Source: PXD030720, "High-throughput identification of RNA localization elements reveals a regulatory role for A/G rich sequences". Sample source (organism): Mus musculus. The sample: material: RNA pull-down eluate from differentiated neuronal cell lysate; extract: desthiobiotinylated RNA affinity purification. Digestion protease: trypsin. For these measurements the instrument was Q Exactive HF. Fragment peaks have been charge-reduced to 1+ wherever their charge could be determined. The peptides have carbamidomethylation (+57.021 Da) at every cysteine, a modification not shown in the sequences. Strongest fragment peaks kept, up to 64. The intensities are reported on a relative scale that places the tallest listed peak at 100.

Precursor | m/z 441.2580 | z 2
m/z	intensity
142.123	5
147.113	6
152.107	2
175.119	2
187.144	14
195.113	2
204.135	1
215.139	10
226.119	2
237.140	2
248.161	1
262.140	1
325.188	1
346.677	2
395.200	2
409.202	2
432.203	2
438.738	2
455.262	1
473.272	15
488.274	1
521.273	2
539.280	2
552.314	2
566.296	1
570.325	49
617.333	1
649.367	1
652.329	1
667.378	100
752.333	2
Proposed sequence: ITPPPGATK
Chance of being right: 0.99
PTMs: none
Chemical formula: C40H68N10O12
Calculated mass: 880.5018 Da
Error: -0.4 ppm
Matched intensity: 88%
Taxon: Mus musculus
Order not fixed by the main ion series: I1-T2, P5-A7
Fragment annotation: y1 (147.113); a2 (187.144); PP internal (195.113); b2 (215.139); PGA internal (226.119); y5(2+) (237.140); y2 (248.161); y7-18(2+) (325.188); y5-18 (455.262); y5 (473.272); PPPGAT internal (521.273); y6-18 (552.314); y6 (570.325); y7-18 (649.367); y7 (667.378)